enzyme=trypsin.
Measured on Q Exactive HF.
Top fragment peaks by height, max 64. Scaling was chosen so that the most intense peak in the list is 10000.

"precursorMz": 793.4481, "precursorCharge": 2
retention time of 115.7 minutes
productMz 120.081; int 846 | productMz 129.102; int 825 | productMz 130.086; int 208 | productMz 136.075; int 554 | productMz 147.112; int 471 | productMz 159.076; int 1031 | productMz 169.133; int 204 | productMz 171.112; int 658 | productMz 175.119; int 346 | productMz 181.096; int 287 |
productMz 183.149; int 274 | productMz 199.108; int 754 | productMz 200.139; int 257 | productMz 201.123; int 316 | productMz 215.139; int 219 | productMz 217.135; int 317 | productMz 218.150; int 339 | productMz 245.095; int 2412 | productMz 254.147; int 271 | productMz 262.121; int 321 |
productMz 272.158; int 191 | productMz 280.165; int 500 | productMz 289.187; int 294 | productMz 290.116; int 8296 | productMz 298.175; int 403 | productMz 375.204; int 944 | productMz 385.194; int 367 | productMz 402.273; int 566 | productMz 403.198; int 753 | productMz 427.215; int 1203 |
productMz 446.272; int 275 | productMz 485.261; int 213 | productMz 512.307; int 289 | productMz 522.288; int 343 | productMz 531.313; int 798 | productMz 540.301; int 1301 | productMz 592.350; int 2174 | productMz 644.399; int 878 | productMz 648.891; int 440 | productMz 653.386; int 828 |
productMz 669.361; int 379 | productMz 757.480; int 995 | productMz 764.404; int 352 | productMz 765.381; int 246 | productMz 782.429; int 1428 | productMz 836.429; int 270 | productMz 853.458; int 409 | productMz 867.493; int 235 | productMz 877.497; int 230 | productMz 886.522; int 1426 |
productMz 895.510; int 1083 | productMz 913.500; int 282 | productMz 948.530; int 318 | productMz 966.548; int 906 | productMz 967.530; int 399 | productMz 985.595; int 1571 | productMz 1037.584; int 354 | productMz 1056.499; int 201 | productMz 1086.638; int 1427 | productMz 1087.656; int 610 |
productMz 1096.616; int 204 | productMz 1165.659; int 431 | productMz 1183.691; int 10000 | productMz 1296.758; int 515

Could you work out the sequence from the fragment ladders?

Precursor at m/z 793.4481 and 2+, hence neutral mass 1584.882 Da.

In the y series, reading runs from the C-terminus and begins at water plus a proton (19.018):
y1 147.112: +128.094 = K
y2 218.150: +71.038 = A
y3 289.187: +71.037 = A
y4 402.273: +113.086 = L/I
y5 531.313: +129.040 = E
y6 644.399: +113.086 = L/I
y7 757.480: +113.081 = L/I
y8 886.522: +129.042 = E
y9 985.595: +99.073 = V
y10 1086.638: +101.043 = T
y11 1183.691: +97.053 = P
Delta (MH+ - last y): 402.20 = an unresolved gap

b series (read from the N-terminus; start 1.007, a proton):
b2 159.076: +158.069 = a gap (could be A + S, or G + T, in either order)
b3 290.116: +131.040 = M
b4 403.198: +113.082 = L/I

That gives [gap 158.069]MLPTVELLELAAK; these steps do not settle the rest. Leu and Ile weigh the same, so both are written L.

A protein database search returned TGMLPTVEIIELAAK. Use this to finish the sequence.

158.069 Da is TG, whose residues add up to 158.069.
The whole peptide comes to 1584.880 Da, against 1584.882 measured.

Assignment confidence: 99%
Interpreted peaks: y1 147.112; y2 218.150; y3 289.187; y4 402.273; y5 531.313; y6 644.399; y7 757.480; y8 886.522; y9 985.595; y10 1086.638; y11 1183.691; y11++ 592.350; y12++ 648.891; b2 159.076; b3 290.116; b4 403.198; y1-H2O 129.102; y1-NH3 130.086; y2-H2O 200.139; y2-NH3 201.123; y3-NH3 272.158; b4-H2O 385.194; a3 262.121; a4 375.204; internal PT-CO 171.112; internal PT-H2O 181.096; internal PT 199.108; internal PTV-H2O 280.165; internal PTV 298.175; internal PTVE 427.215; internal EIIE 485.261; internal PTVEI 540.301; internal PTVEII 653.386